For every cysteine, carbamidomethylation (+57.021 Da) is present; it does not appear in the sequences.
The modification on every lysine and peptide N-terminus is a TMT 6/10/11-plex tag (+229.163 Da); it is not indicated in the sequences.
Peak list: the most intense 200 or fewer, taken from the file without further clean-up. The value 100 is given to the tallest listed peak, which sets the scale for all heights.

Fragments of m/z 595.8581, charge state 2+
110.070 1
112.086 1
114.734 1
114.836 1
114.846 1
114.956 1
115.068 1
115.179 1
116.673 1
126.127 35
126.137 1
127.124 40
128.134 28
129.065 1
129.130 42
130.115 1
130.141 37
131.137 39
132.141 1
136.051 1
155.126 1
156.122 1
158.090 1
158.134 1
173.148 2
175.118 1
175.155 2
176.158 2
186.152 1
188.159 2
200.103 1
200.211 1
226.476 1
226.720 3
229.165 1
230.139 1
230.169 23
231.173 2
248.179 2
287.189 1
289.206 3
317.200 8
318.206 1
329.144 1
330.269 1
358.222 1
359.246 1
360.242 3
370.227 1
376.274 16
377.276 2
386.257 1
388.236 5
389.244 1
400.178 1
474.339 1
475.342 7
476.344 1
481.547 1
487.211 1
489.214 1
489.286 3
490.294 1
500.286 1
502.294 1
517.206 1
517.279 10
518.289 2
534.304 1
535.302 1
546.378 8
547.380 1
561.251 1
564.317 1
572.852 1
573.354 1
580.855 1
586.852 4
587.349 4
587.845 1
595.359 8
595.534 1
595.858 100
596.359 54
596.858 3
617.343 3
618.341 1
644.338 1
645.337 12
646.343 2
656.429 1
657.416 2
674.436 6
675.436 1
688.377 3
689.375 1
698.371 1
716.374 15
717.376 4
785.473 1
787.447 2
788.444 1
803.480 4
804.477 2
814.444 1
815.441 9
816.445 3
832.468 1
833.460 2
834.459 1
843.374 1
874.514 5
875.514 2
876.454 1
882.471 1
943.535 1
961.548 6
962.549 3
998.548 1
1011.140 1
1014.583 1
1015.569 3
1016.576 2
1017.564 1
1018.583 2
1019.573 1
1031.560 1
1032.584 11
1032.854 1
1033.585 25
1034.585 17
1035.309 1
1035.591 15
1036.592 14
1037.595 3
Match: SAEQAVK
Confidence: 0.99
PTMs: only the fixed ones | Precursor error: -4.7 ppm | Intensity explained: 79% | Backbone bonds with an ion: 6 of 6 | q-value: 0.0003
Assigned peaks:
376.274 → y1
475.342 → y2
546.378 → y3
674.436 → y4
803.480 → y5
874.514 → y6
317.200 → b1
388.236 → b2
517.279 → b3
645.337 → b4
716.374 → b5
815.441 → b6
359.246 → y1-17
656.429 → y4-18
657.416 → y4-17
785.473 → y5-18
370.227 → b2-18
289.206 → a1
360.242 → a2
489.286 → a3
617.343 → a4
688.377 → a5
787.447 → a6
586.852 → p-18^2+
587.349 → p-17^2+
595.858 → p^2+
200.103 → internal QA
329.144 → internal AEQ
400.178 → internal AEQA
230.169 → cleaved tag
126.127 → reporter ion
126.137 → reporter ion
127.124 → reporter ion
128.134 → reporter ion
129.130 → reporter ion
130.141 → reporter ion
131.137 → reporter ion
132.141 → reporter ion 13C
231.173 → cleaved tag 13C
318.206 → b1 13C
377.276 → y1 13C
389.244 → b2 13C
476.344 → y2 13C
490.294 → a3 13C
518.289 → b3 13C
547.380 → y3 13C
587.845 → p-17^2+ 13C
596.359 → p^2+ 13C
596.858 → p^2+ 13C2
618.341 → a4 13C
646.343 → b4 13C
675.436 → y4 13C
689.375 → a5 13C
717.376 → b5 13C
788.444 → a6 13C
804.477 → y5 13C
816.445 → b6 13C
875.514 → y6 13C

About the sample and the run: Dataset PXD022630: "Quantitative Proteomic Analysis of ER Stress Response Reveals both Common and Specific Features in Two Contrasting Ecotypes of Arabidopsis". The material is from Arabidopsis thaliana. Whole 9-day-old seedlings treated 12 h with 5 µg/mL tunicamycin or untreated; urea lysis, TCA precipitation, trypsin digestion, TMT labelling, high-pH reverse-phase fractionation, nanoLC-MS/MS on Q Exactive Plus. Experimental condition: material: whole seedlings. The protease here was trypsin. Fragmentation was done with HCD.